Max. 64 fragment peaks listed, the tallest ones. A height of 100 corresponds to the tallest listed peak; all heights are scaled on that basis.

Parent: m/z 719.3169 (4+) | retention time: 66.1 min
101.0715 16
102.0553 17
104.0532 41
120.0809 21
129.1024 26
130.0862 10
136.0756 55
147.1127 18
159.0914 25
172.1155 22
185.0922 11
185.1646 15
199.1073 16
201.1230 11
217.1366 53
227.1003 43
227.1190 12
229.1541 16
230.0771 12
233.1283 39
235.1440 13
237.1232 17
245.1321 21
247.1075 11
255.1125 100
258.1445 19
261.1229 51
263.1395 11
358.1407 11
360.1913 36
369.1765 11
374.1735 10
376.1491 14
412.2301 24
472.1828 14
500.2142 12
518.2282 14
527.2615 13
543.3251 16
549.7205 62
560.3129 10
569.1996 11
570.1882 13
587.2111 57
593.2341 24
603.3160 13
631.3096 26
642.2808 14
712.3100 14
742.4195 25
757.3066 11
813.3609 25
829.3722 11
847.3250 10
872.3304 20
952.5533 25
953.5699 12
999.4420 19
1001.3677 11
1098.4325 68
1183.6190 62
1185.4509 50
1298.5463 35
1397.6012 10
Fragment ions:
m/z 1098.43: y9
m/z 549.72: y9 2+
m/z 587.21: internal PEMND
m/z 136.08: imm. Y
m/z 217.14: a2
m/z 261.12: internal PY
m/z 1185.45: y10
m/z 227.10: internal PE
m/z 104.05: imm. M
m/z 233.13: internal PY-CO
m/z 360.19: internal PYV
m/z 1298.55: y11
m/z 129.10: y1-H2O
m/z 631.31: b6
m/z 593.23: y10 2+
m/z 412.23: y3
m/z 245.13: b2
m/z 872.33: y7
m/z 258.14: y2-NH3
m/z 147.11: y1
m/z 102.06: imm. E
m/z 199.11: internal PE-CO
m/z 101.07: imm. Q
m/z 376.15: internal DPY
m/z 518.23: b5
m/z 642.28: y5
m/z 472.18: internal PEMN
m/z 527.26: y4
m/z 603.32: a6
m/z 235.14: internal YV-CO
m/z 227.12: b2-H2O
m/z 230.08: internal ND
m/z 500.21: b5-H2O
m/z 1001.37: y8
m/z 263.14: internal YV
m/z 757.31: y6
m/z 829.37: y14 2+
m/z 185.09: internal SP
m/z 358.14: internal PEM
m/z 201.12: internal LS
m/z 1397.60: y12
m/z 130.09: y1-NH3
m/z 374.17: b3
ID: MLESGLPEMNDPYVLSPEDDDDHQK
Match probability: 99%
Elemental formula: C121H184N30O47S2
Precursor mass error: +0.5 ppm
Explained intensity: 69%
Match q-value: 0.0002
Neutral mass: 2873.238 Da
Order not fixed by the main ion series: M1-L2, S4-G5, P7-D11, P12-Y13, H23-Q24

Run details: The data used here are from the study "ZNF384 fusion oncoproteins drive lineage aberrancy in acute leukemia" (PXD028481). The analysed material came from Homo sapiens. Cleaved with trypsin. Recorded with HCD fragmentation (instrument: Q Exactive).